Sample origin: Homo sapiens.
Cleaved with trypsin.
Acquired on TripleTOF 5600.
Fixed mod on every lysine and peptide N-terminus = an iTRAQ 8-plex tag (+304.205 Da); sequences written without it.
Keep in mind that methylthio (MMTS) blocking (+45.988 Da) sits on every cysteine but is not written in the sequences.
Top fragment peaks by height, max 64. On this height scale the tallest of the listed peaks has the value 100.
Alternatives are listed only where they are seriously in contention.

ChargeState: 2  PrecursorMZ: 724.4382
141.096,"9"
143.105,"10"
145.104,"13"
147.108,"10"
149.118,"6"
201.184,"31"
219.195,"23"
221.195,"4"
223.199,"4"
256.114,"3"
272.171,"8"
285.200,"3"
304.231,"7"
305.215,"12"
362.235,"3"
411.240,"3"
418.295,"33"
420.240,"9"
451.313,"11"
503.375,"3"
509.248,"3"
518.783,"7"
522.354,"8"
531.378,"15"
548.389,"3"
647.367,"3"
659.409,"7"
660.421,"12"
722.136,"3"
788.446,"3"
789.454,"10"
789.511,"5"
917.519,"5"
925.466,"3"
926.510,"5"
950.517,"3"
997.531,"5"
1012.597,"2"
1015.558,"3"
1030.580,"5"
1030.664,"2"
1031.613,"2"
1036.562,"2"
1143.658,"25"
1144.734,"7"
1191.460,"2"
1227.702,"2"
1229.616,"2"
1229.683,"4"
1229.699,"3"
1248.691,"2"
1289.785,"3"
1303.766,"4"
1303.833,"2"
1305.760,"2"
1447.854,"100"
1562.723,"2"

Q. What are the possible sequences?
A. LLEEHAK
Posterior probability: 0.99
Also possible: -

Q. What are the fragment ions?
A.
ion	m/z
b1	418.295
b2	531.378
b3	660.421
y1	451.313
b4	789.454
y2	522.354
y3	659.409
b5	926.510
y6	1030.580
a2	503.375
y4	788.446

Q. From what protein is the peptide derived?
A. B-cell receptor-associated protein 31 (BCAP31, P51572), residues 226 to 232.

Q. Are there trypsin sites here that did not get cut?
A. No.

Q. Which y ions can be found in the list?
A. y1, y2, y3, y4 and y6.

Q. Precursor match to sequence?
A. The mass error is -2.6 ppm, as the calculated m/z is 724.4401.